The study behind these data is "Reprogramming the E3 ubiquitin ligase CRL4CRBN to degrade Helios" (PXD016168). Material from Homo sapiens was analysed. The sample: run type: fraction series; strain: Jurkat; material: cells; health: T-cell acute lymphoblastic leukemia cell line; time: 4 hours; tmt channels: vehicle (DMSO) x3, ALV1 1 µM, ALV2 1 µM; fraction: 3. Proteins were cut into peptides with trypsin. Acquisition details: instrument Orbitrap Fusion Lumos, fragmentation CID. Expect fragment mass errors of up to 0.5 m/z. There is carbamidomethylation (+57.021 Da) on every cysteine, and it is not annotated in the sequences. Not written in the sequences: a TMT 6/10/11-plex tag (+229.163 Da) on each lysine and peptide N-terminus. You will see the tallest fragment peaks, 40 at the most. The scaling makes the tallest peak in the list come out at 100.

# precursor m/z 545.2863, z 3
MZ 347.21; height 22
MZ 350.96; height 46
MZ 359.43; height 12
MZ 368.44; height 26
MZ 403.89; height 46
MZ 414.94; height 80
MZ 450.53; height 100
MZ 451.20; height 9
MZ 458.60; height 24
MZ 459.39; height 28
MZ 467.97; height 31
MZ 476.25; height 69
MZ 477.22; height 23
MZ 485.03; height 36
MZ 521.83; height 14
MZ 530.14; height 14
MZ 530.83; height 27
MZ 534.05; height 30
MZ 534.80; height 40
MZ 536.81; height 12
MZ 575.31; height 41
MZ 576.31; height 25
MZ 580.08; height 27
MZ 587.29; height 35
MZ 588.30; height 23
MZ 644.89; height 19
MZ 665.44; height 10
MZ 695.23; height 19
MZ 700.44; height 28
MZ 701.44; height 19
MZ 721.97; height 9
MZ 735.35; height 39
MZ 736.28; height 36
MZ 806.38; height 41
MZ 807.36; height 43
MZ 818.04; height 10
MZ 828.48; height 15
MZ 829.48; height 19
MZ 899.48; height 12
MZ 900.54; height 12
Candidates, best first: {"VEELQACVETAR": "99%"}
Elemental formula: C65[13C]4H117N18[15N]O24S; Calculated mass: 1632.8344 Da; Bond coverage: 7 of 11; Source protein: Nuclear mitotic apparatus protein 1 (NUMA1, Q14980); Residues: 652-663; Protein's organism: Homo sapiens; Neutral mass: 1632.837 Da; Order not shown by the fragments: V1-E3, T10-R12
Labelled peaks:
- y3, 347.21
- y4, 476.25
- y5, 575.31
- y6, 735.35
- y6++, 368.44
- y7, 806.38
- y7++, 403.89
- y8++, 467.97
- b3, 587.29
- b4, 700.44
- b5, 828.48
- b6, 899.48
- b6++, 450.53
- b7++, 530.14
- b8++ or y10-H2O++, 580.08
- y4 isotope, 477.22